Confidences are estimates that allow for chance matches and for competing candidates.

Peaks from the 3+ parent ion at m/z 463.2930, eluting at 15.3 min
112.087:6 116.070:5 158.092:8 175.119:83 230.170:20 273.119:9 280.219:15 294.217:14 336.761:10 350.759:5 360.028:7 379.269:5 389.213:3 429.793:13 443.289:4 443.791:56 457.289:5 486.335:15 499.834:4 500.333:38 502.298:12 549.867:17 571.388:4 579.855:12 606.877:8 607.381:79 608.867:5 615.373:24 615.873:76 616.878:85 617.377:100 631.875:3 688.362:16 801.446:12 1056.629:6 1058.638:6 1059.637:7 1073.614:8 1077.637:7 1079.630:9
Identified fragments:
mz,ion
175.12,y(1) +R
389.21,y(3) +VD
502.30,y(4) +I
688.36,y(6) +GE
801.45,y(7) +I
294.22,b(1) 2+ +[TMT6plex]-K[TMT6plex]
350.76,b(2) 2+ +I
379.27,b(3) 2+ +G
443.79,b(4) 2+ +E
500.33,b(5) 2+ +I
549.87,b(6) 2+ +V
607.38,b(7) 2+ +D
158.09,y(1)-NH3
273.12,y(2)-NH3
457.29,parent-H2O 3+
112.09,Imm-R-NH3
230.17,tag ion
Proposed peptide: [TMT6plex]-K[TMT6plex]IGEIVDR
Confidence: 0.99
Mods: a TMT 6/10/11-plex tag on the N-terminus and a TMT 6/10/11-plex tag on K1
Calculated mass: 1386.8600 Da
Precursor mass error: -2.1 ppm
Protein match: Pru domain-containing protein (CTHT_0057900, G0SCN9)
Protein positions: 125-132
Organism: Chaetomium thermophilum
Observed mass: 1386.857 Da
Order not shown by the fragments: none

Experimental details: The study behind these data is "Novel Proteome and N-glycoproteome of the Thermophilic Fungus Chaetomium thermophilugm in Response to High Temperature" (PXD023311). Origin (species): Thermochaetoides thermophila. The study asks how the thermophilic fungus Chaetomium thermophilum adapts to high temperature. Mycelia grown for 3 days at the minimum, optimum and maximum growth temperatures (30, 50 and 55 °C) were compared by TMT-labelled quantitative proteomics and HILIC-enriched N-glycoproteomics. Sample details: strain: CGMCC 3.17990; material: mycelium; medium: CCM medium; time: 3 days growth; temperature: 30, 50 and 55 °C mixed in one TMT set; fraction: 6. Digestion enzyme: trypsin. The instrument in this experiment was Q Exactive Plus; ions were fragmented by HCD.